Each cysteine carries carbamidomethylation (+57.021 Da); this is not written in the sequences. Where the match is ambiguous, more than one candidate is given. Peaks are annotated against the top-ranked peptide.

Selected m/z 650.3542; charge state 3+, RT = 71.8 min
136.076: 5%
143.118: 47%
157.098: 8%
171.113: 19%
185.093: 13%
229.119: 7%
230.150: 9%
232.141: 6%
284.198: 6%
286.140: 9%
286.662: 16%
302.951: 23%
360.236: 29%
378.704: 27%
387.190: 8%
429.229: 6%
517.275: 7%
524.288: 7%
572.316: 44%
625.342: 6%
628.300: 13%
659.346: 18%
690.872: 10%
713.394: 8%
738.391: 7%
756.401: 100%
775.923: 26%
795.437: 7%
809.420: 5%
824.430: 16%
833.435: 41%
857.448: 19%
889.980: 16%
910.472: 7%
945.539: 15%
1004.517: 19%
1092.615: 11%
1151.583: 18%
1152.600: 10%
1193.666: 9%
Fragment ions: 143.118 a2+ | 157.098 int(PS-CO) | 171.113 b2+ | 185.093 int(PS) | 229.119 int(ID) | 230.150 int(TK) | 284.198 b3+ | 286.140 int(IDG) | 286.662 y5++ | 360.236 y3+ | 378.704 y7++ | 387.190 int(DGLT) | 429.229 y8++ | 524.288 int(TKFF) | 572.316 y5+ | 659.346 y6+ | 690.872 y12++ | 738.391 y7-H2O+ | 756.401 y7+ | 775.923 y14++ | 824.430 y15-H2O++ | 833.435 y15++ | 857.448 y8+ | 889.980 y16++ | 945.539 b9+ | 1004.517 y9+ | 1092.615 b10+ | 1151.583 y10+ | 1193.666 b11+
Sequence: GLIDGLTKFFTPSPDGRK (prob. 99%)
Mods: none
Calculated monoisotopic mass: 1948.0418 Da
Share of listed intensity explained: 86%
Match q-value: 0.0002
From protein: Histone acetyltransferase KAT6A (KAT6A, Q92794)
Organism: Homo sapiens
Residues the ladder does not order: G1-L2, G5-L6, T7-K8, P14-D15, G16-K18

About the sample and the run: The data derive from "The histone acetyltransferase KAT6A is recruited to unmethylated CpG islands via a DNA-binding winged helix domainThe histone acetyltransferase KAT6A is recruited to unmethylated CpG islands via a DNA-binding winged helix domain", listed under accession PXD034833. Biological source: Homo sapiens. Affinity purification–mass spectrometry to identify interaction partners of the histone acetyltransferase KAT6A. FLAG-HA-tagged wild-type KAT6A, a winged helix WH1 KQ-AA DNA-binding mutant and a FLAG-HA-GFP control were stably expressed in HEK293 cells and immunoprecipitated, in biological triplicates. Experimental condition: strain: HEK293; material: cells; extract: FLAG immunoprecipitation. The peptides come from proteins digested with trypsin. The peptide ions were fragmented by HCD; the mass spectrometer was Q Exactive HF.